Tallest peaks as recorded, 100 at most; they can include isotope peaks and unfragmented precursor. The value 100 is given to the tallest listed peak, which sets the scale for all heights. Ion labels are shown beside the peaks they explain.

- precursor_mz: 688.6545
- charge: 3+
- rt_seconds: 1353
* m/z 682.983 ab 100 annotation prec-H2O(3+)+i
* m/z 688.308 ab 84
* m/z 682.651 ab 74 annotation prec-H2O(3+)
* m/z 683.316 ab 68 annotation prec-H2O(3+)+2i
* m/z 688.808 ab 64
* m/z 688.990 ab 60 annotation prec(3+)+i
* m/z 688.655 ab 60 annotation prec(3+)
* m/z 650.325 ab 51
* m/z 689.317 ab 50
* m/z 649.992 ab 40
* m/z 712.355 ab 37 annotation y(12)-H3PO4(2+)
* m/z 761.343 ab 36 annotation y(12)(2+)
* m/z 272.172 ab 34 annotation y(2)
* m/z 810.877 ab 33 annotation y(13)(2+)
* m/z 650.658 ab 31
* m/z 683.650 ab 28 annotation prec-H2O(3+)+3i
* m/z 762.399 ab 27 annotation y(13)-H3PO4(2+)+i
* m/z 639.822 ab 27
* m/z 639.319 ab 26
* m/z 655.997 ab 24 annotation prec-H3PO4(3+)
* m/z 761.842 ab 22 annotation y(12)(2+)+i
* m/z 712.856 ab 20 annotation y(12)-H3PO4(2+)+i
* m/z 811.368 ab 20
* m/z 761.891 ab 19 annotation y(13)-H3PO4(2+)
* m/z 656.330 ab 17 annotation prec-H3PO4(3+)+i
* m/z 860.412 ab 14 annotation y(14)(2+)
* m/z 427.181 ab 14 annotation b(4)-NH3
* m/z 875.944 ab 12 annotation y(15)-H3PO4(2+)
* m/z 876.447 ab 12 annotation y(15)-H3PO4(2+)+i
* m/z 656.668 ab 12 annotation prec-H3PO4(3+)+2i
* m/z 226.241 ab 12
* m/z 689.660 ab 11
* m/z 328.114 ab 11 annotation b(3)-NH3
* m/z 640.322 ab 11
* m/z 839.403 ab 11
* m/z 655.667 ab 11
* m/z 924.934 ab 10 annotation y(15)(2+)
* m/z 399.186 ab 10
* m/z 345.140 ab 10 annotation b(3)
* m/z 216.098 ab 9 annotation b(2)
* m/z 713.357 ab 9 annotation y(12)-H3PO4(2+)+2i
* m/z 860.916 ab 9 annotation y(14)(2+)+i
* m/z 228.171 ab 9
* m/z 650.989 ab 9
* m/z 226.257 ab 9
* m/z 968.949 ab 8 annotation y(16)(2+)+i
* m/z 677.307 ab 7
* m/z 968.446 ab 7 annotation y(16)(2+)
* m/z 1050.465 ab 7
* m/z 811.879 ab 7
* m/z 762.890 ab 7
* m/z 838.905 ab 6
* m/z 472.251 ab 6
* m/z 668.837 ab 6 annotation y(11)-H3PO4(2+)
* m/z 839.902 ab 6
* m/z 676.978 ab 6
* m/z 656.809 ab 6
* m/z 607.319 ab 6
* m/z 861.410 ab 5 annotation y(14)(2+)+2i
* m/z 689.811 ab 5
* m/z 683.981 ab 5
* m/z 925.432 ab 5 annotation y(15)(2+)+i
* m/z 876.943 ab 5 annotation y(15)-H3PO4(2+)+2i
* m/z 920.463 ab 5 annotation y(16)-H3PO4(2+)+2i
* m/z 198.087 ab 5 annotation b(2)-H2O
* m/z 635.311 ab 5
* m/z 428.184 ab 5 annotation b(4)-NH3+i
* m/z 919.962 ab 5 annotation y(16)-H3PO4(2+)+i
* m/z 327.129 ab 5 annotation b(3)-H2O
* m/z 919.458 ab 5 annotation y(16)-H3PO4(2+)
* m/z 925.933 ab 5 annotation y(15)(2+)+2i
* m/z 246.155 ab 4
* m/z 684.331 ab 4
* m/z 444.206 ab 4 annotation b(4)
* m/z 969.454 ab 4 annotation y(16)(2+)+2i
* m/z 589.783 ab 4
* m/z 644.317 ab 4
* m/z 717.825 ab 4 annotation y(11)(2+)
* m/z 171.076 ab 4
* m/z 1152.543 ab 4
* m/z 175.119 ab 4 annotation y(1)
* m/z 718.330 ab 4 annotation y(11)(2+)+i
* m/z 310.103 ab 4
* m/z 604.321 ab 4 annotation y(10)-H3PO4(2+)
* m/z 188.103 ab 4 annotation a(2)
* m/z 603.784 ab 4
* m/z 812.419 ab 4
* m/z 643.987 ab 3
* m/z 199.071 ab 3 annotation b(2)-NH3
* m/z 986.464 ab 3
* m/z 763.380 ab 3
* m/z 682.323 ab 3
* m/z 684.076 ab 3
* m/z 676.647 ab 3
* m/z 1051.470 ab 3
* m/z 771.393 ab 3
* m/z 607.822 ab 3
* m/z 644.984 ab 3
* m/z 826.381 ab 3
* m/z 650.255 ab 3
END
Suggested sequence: QSEVVSEEQNRPNKS[+79.9663]PR
Confidence: 99%
Modifications: phosphorylation on S15
Monoisotopic mass: 2062.9433 Da
Precursor error: -0.8 ppm
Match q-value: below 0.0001
Stretches of unproven order: E7-S15

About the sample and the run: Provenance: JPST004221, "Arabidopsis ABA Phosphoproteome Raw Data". In terms of species, the sample is from Arabidopsis thaliana. Conditions of this sample: strain: Col-0; genotype: wild type; material: root; treatment: abscisic acid (ABA); dose: 50 µM; time: 0 min; extract: phosphopeptide enrichment (HAMMOC). Proteolysis: trypsin. Measured on Q Exactive (HCD).